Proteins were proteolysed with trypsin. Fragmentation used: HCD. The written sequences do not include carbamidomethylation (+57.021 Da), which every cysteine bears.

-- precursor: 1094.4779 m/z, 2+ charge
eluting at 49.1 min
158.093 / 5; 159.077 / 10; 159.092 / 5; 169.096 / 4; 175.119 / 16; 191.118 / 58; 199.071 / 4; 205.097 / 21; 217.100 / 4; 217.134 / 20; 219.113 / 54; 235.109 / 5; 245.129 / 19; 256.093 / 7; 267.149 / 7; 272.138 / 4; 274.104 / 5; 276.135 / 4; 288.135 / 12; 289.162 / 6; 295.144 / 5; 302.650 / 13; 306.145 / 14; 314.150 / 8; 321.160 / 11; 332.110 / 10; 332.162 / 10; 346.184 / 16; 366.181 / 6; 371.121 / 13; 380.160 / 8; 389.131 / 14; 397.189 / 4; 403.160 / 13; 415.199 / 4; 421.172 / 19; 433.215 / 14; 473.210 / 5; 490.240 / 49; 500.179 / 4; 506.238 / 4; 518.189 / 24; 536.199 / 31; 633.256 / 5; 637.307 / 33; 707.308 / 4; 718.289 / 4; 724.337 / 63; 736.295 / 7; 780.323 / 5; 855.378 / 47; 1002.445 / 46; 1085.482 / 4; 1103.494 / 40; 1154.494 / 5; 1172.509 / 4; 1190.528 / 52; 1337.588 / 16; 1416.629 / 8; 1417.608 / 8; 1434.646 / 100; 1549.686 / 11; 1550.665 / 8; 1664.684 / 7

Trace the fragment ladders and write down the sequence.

Precursor: m/z 1094.4779; charge: 2+; neutral mass: 2186.941 Da.

y series, C-terminal residue first, counted from water plus a proton (19.018):
y1 175.119: +156.101 = R
y2 289.162: +114.043 = N
y3 346.184: +57.022 = G
y4 433.215: +87.031 = S
y5 490.240: +57.025 = G
y6 637.307: +147.067 = F
y7 724.337: +87.030 = S
y8 855.378: +131.041 = M
y9 1002.445: +147.067 = F
y10 1103.494: +101.049 = T
y11 1190.528: +87.034 = S
y12 1337.588: +147.060 = F
y13 1434.646: +97.058 = P
y14 1549.686: +115.040 = D
Subtract the last y ion from the whole peptide (MH+): 638.26 = an open gap

b series from the N-terminal end, starting value H+ (1.007):
b2 219.113: +218.106 = a gap, perhaps A + F
b3 366.181: +147.068 = F

Between the cleavages of b 366.181 and y 1549.686, by the precursor mass: 273.09 = an open gap

Result: (218.106 Da)F(273.09 Da)DPFSTFMSFGSGNR, incomplete where a mass is shown.

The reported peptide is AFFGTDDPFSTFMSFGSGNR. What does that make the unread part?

The gap of 218.106 is AF, calculated 218.106.
The gap of 273.09 is GTD, calculated 273.096.
Peptide mass: 2186.937 Da (calculated).

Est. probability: 99%
Interpreted peaks:
175.12	y1
289.16	y2
346.18	y3
433.22	y4
490.24	y5
637.31	y6
724.34	y7
855.38	y8
1002.45	y9
1103.49	y10
1190.53	y11
1337.59	y12
1434.65	y13
1549.69	y14
219.11	b2
366.18	b3
158.09	y1-NH3
272.14	y2-NH3
473.21	y5-NH3
707.31	y7-NH3
1172.51	y11-H2O
1416.63	y13-H2O
506.24	b5-H2O
736.30	b7-H2O
191.12	a2
159.08	int. GT
205.10	int. FG
217.10	int. FS-H2O
217.13	int. PF-CO
235.11	int. FS
245.13	int. PF
256.09	int. GTD-H2O
267.15	int. FF-CO
274.10	int. GTD
288.14	int. FGT-H2O
295.14	int. FF
306.15	int. FGT
314.15	int. PFS-H2O
332.11	int. TDD
332.16	int. PFS
389.13	int. GTDD
421.17	int. FGTD